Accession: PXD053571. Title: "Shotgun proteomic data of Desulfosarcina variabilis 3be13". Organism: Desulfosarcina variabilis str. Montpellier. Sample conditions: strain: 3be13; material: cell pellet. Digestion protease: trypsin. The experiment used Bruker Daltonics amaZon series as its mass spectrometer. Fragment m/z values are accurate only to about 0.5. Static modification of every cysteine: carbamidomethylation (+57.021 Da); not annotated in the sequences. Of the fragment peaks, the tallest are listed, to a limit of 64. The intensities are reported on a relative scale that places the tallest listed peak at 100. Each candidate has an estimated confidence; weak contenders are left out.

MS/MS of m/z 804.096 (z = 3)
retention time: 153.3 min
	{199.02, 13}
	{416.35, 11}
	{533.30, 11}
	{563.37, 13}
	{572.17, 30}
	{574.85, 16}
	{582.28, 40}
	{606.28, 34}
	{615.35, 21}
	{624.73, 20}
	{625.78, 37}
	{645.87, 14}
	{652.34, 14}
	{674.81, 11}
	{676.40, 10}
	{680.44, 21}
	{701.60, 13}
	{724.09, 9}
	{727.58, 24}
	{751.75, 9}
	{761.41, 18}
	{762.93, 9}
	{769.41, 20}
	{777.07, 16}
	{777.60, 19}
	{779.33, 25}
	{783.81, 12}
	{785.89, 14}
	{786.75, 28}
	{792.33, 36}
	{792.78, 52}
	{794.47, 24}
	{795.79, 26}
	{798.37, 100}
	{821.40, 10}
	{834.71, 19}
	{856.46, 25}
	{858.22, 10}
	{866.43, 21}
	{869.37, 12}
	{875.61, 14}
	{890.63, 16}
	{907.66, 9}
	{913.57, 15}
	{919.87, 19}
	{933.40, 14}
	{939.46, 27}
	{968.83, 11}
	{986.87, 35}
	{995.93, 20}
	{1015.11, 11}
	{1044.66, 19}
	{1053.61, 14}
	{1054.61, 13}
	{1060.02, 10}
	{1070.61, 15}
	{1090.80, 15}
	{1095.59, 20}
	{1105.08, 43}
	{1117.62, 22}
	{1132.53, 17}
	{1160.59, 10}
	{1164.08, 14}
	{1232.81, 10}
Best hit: TTALDKLGSWSSPTGEVFLDGTK (confident, 98%)
PTMs: none
Elemental formula: C107H168N26O37
Cleavages seen: 10 of 22
Protein match: Acyl-CoA dehydrogenase (acdB_3, A0A5K8A1H6)
Location: 197-219
Order not shown by the fragments: T1-L7, G8-S11, P13-G15, G21-T22
Interpreted peaks:
533.30  y5
572.17  b11-H2O^2+ or b11-NH3^2+
582.28  y11^2+
615.35  b12-H2O^2+
624.73  b12^2+
625.78  y12^2+
680.44  y6
751.75  b15^2+
761.41  y7-H2O
779.33  y7
798.37  p-H2O^3+
834.71  y16^2+
866.43  b17^2+
939.46  b18^2+
995.93  b19^2+
1044.66  b20-H2O^2+
1053.61  b20^2+
1132.53  b22^2+
1160.59  b11